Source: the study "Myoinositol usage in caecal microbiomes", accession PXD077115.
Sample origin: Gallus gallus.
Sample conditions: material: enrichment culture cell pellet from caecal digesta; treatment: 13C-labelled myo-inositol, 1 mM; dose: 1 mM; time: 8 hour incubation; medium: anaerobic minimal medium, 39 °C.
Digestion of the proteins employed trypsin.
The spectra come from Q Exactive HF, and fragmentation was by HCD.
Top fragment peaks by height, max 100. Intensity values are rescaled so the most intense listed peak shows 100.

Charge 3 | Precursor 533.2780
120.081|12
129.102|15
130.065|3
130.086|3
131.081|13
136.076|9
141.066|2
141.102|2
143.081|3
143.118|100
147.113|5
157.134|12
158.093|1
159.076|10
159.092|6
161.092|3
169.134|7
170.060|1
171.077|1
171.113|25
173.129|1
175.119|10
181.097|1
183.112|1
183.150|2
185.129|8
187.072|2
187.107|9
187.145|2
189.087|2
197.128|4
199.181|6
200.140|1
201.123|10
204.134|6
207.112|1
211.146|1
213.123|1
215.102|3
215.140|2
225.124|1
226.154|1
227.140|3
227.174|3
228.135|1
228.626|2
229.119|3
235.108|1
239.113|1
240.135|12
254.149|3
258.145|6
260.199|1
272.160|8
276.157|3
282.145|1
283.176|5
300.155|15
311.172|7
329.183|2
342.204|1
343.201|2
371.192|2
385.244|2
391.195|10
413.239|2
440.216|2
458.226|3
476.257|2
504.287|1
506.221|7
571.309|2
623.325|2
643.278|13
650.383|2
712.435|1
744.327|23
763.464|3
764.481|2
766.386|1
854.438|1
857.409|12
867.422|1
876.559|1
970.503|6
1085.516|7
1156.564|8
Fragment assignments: 175.119 [y1], 391.195 [y3], 506.221 [y4], 643.278 [y5], 744.327 [y6], 857.409 [y7], 970.503 [y8], 1085.516 [y9], 1156.564 [y10], 171.113 [b2], 258.145 [b3], 329.183 [b4], 158.093 [y1-NH3], 240.135 [b3-H2O], 311.172 [b4-H2O], 143.118 [a2], 131.081 [int(SA-CO)], 141.066 [int(SA-H2O)], 157.134 [int(AI-CO)], 159.076 [int(SA)], 173.129 [int(LS-CO)], 183.112 [int(LS-H2O)], 185.129 [int(AI)], 187.072 [int(AD)], 187.145 [int(LT-CO)], 197.128 [int(LT-H2O)], 199.181 [int(LL-CO)], 201.123 [int(LS)], 215.140 [int(LT)], 227.174 [int(LL)], 229.119 [int(DL)], 239.113 [int(TH)], 254.149 [int(LSA-H2O)], 272.160 [int(LSA)], 300.155 [int(IAD)], 342.204 [int(DLL)], 371.192 [int(AIAD)], 385.244 [int(LSAI)], 413.239 [int(IADL)]
Rank 1: GLSAIADLLTHDSER (0.99)
Molecular formula: C67H112N20O25
Share of listed intensity explained: 72%
Bonds covered: 12 of 14
Taxon: Gallus gallus